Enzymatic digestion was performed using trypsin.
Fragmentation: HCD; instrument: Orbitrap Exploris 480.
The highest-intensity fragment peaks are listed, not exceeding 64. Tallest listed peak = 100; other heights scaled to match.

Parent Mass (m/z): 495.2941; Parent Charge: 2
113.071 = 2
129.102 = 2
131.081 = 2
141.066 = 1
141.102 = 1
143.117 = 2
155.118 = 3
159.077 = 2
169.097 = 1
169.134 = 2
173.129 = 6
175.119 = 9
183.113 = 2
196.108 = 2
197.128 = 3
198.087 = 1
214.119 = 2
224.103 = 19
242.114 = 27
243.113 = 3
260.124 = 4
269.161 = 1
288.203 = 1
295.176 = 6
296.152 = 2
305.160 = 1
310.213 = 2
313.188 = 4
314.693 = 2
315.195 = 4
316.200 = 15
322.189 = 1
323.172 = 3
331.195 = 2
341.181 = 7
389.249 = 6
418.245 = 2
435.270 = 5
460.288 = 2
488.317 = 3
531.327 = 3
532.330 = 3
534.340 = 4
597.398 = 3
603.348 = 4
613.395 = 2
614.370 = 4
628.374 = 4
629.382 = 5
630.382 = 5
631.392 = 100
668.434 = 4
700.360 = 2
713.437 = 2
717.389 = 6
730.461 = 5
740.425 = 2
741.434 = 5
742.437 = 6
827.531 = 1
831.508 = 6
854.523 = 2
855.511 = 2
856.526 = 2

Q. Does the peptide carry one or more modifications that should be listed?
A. No.

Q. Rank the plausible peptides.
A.
- GTTVPVLFR | 99%

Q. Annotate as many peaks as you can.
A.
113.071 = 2 ?
129.102 = 2 ?
131.081 = 2 a2
141.066 = 1 b2-H2O
141.102 = 1 ?
143.117 = 2 ?
155.118 = 3 ?
159.077 = 2 b2
169.097 = 1 ?
169.134 = 2 int. VP-CO
173.129 = 6 ?
175.119 = 9 y1
183.113 = 2 ?
196.108 = 2 ?
197.128 = 3 int. VP
198.087 = 1 ?
214.119 = 2 ?
224.103 = 19 ?
242.114 = 27 b3-H2O
243.113 = 3 ?
260.124 = 4 b3
269.161 = 1 ?
288.203 = 1 ?
295.176 = 6 ?
296.152 = 2 ?
305.160 = 1 y2-NH3
310.213 = 2 int. PVL
313.188 = 4 ?
314.693 = 2 ?
315.195 = 4 ?
316.200 = 15 y5 2+
322.189 = 1 y2
323.172 = 3 ?
331.195 = 2 ?
341.181 = 7 b4-H2O
389.249 = 6 ?
418.245 = 2 y3-NH3
435.270 = 5 y3
460.288 = 2 ?
488.317 = 3 ?
531.327 = 3 ?
532.330 = 3 ?
534.340 = 4 y4
597.398 = 3 ?
603.348 = 4 ?
613.395 = 2 ?
614.370 = 4 y5-NH3
628.374 = 4 ?
629.382 = 5 ?
630.382 = 5 ?
631.392 = 100 y5
668.434 = 4 ?
700.360 = 2 ?
713.437 = 2 y6-NH3
717.389 = 6 ?
730.461 = 5 y6
740.425 = 2 ?
741.434 = 5 ?
742.437 = 6 ?
827.531 = 1 ?
831.508 = 6 y7
854.523 = 2 ?
855.511 = 2 ?
856.526 = 2 ?
Likely co-fragmented peptide: VLRIEELPAAITR, 3+, precursor 494.30. Ions: y3 389.249, y4 460.288, y5 531.327, y6 628.374, b6 740.425